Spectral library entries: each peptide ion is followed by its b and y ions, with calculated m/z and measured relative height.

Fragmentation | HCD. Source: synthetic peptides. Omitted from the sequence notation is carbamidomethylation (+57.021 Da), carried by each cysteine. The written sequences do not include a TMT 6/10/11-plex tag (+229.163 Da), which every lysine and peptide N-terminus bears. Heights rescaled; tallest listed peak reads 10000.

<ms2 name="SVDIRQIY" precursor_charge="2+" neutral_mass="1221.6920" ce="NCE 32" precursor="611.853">
<masses>182.081 295.165 317.202 400.745 416.271 464.774 521.316 531.298 644.382 692.409 800.483 807.436 906.504</masses>
<heights>700 300 400 1200 500 1600 1100 8901 900 10000 300 400 400</heights>
<label>"y1" "y2" "b1" "b5(2+)" "b2" "b6(2+)" "b7(2+)" "b3" "b4" "y5" "b5" "y6" "y7"</label>
</ms2>

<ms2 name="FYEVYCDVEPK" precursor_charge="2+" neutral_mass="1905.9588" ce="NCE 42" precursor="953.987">
<masses>376.276 377.239 473.328 540.302 602.371 669.345 701.440 768.413 816.466 931.476 976.497 1091.507 1139.560 1206.534 1305.602 1434.645</masses>
<heights>1899 4800 10000 2700 700 7202 700 2600 300 900 300 200 100 1500 200 100</heights>
<label>"y1" "b1" "y2" "b2" "y3" "b3" "y4" "b4" "y5" "b5" "y6" "b6" "y7" "b7" "b8" "b9"</label>
</ms2>

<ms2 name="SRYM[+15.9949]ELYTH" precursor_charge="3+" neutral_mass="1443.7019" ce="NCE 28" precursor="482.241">
<masses>156.077 237.155 257.124 420.188 456.726 513.268 533.272 594.800 645.323 662.314 1025.529</masses>
<heights>10000 300 1000 300 1000 1400 300 3301 4500 200 400</heights>
<label>"y1" "b2(2+)" "y2" "y3" "b5(2+)" "b6(2+)" "y4" "b7(2+)" "b8(2+)" "y5" "b6"</label>
</ms2>

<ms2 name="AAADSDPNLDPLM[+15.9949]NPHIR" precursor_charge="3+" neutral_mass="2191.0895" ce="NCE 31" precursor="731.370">
<masses>175.119 288.203 301.207 372.244 392.200 443.282 497.269 522.315 554.782 558.308 636.358 645.341 716.872 760.367 783.393 896.477 971.463 993.530 1084.547 1108.557 1199.574 1221.641</masses>
<heights>700 500 200 200 200 400 3799 1300 200 1100 1300 700 1000 10000 900 400 2100 4800 400 1700 2100 400</heights>
<label>"y1" "y2" "b1" "b2" "y6(2+)" "b3" "y8(2+)" "y4" "y9(2+)" "b4" "y5" "b5" "y12(2+)" "b6" "y6" "y7" "b8" "y8" "b9" "y9" "b10" "y10"</label>
</ms2>